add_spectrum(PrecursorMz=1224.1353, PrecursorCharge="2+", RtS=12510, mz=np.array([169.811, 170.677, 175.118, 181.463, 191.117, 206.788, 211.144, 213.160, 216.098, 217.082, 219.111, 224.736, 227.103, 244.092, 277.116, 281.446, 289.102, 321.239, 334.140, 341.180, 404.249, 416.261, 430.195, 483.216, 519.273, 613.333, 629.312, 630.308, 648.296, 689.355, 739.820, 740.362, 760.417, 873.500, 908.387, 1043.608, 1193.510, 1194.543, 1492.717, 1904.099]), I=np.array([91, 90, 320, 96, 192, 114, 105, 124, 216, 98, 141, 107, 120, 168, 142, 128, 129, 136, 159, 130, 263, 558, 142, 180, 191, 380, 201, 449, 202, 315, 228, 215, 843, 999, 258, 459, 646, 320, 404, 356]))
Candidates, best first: {"AFDTNVASLENELAVLIQDGSIK": "90%"}
Modifications: none
Chemical formula: C107H175N27O38
Calculated monoisotopic mass: 2446.2591 Da
Mass error: -1.3 ppm
Bond coverage: 8 of 22
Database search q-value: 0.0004
Organism: Schistosoma mansoni
Observed mass: 2446.256 Da
Order not shown by the fragments: A1-F2, T4-V6, A7-L13, A14-V15, I17-Q18, G20-K23
Identified fragments:
  873.500 y8
  760.417 y7
  1043.608 y10
  630.308 y6-NH3
  404.249 y4
  648.296 b6
  191.117 a2
  519.273 y5
  334.140 b3
  430.195 int. DTNV
  219.111 b2

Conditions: The sample originates from Schistosoma mansoni. Conditions of this sample: material: male posterior third (back end); time: adult, 45 days after mouse infection; sex: male. Protease used: trypsin.